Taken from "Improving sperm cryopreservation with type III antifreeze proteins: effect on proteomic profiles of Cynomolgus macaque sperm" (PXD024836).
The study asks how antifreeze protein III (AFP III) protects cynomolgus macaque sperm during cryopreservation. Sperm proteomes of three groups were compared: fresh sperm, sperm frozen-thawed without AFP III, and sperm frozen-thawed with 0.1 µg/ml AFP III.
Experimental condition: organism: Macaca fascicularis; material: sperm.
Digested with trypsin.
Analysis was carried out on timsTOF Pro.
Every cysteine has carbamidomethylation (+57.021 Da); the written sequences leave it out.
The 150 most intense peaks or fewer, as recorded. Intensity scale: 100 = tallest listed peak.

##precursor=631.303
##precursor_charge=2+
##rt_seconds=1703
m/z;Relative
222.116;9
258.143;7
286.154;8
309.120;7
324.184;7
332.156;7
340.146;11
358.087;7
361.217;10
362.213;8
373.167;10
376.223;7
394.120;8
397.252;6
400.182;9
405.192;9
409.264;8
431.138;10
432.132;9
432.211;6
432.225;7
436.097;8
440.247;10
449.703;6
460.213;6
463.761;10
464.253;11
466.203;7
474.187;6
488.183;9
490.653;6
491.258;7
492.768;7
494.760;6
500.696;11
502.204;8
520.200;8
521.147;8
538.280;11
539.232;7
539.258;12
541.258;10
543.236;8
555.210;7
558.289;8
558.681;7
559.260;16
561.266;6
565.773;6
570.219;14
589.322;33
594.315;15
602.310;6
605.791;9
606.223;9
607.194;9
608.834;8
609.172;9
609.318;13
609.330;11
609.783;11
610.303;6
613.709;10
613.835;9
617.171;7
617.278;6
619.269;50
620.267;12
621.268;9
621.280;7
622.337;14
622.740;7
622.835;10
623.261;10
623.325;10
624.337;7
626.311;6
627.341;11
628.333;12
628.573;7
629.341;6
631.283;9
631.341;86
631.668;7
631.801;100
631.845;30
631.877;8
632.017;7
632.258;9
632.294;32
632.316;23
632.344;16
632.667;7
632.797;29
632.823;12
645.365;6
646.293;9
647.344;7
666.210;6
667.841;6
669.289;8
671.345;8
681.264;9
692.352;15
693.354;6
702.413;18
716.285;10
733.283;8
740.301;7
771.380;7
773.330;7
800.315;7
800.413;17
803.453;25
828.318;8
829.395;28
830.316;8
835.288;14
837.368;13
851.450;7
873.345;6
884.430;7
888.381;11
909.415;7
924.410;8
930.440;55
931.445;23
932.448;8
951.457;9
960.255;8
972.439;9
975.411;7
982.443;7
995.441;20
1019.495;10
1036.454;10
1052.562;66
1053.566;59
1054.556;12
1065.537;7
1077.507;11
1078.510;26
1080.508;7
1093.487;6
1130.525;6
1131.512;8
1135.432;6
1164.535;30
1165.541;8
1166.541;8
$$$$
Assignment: PSFTSDTEHLK
Confidence: fair
Competing matches: none in contention
Neutral mass: 1260.591 Da
Identified fragments: 397.25 = y3, 627.34 = y5, 829.40 = y7, 930.44 = y8, 1077.51 = y9, 539.26 = y9 2+, 1164.54 = y10, 332.16 = b3, 609.33 = y5-H2O, 931.45 = y8 iso1, 932.45 = y8 iso2, 1165.54 = y10 iso1, 1166.54 = y10 iso2